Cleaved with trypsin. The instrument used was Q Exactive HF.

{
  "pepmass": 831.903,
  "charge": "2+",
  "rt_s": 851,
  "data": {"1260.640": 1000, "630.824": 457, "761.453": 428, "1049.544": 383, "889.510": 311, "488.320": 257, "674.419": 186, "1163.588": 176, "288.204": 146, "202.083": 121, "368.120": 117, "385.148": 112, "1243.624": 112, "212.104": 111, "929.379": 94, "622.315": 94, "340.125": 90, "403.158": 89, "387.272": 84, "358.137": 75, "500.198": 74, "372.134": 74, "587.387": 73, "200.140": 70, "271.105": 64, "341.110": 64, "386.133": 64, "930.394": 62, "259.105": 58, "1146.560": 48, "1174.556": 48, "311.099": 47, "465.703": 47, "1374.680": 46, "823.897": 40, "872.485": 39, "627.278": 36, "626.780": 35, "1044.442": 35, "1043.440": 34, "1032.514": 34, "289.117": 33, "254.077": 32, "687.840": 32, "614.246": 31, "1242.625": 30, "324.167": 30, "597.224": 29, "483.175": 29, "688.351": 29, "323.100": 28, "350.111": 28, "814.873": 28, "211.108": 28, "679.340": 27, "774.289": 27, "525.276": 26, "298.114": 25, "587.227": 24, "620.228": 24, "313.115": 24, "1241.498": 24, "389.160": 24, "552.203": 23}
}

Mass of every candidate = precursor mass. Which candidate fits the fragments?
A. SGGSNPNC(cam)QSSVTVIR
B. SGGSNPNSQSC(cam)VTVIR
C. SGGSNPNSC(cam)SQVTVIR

Choice A (SGGSNPNC(cam)QSSVTVIR).

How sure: 0.99
Peak labels: 288.204 [y2], 387.272 [y3], 488.320 [y4], 587.387 [y5], 674.419 [y6], 761.453 [y7], 889.510 [y8], 1049.544 [y9], 525.276 [y9^2], 1163.588 [y10], 1260.640 [y11], 630.824 [y11^2], 1374.680 [y12], 687.840 [y12^2], 202.083 [b3], 289.117 [b4], 403.158 [b5], 774.289 [b8], 872.485 [y8-NH3], 1032.514 [y9-NH3], 1146.560 [y10-NH3], 1242.625 [y11-H2O], 1243.624 [y11-NH3], 622.315 [y11-NH3^2], 679.340 [y12-NH3^2], 271.105 [b4-H2O], 385.148 [b5-H2O], 386.133 [b5-NH3], 597.224 [b7-NH3], 212.104 [int NP], 259.105 [int GSN], 372.134 [int PNC(cam)], 587.227 [int PNC(cam)QS]